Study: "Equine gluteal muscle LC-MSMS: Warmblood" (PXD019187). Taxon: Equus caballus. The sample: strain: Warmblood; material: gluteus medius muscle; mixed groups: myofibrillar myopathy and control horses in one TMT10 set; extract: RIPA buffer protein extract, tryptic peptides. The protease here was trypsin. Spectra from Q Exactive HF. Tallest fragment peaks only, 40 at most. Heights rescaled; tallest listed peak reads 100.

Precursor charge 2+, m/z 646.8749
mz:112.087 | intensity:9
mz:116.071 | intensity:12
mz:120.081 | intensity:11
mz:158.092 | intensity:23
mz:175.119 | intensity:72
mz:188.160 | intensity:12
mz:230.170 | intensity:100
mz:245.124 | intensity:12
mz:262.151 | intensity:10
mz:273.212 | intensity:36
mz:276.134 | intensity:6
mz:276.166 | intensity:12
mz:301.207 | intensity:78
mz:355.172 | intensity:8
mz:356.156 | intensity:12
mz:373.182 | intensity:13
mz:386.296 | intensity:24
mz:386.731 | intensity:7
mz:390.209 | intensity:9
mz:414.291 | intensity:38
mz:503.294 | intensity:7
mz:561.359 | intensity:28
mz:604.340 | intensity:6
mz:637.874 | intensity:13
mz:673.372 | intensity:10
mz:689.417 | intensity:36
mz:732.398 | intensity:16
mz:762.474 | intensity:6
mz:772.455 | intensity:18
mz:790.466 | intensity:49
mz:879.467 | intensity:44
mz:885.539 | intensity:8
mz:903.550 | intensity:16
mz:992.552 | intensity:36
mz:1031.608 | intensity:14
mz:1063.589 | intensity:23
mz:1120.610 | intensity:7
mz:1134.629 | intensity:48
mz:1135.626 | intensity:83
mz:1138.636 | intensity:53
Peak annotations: [(112.087, "imm. R-NH3"), (120.081, "imm. F"), (158.092, "y1-NH3"), (175.119, "y1"), (230.170, "intact tag"), (245.124, "y2-NH3"), (262.151, "y2"), (273.212, "a1"), (276.134, "FQ internal"), (301.207, "b1"), (373.182, "y3-NH3"), (386.296, "a2"), (390.209, "y3"), (414.291, "b2"), (503.294, "y4"), (561.359, "b3"), (604.340, "y5"), (637.874, "precursor-H2O^2+"), (689.417, "b4"), (732.398, "y6"), (762.474, "a5"), (772.455, "b5-H2O"), (790.466, "b5"), (879.467, "y7"), (885.539, "b6-H2O"), (903.550, "b6"), (992.552, "y8"), (1031.608, "b7")]
Shortlist: {"[TMT6plex]-AIFQTIQSR": "99%"}
Modified residues: a TMT 6/10/11-plex tag on the N-terminus
Monoisotopic mass: 1291.7451 Da
Mass error: -7.6 ppm
Bond coverage: 8 of 8
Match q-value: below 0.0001
From protein: Importin 7 (IPO7, A0A9L0S147)
Residues: 976-984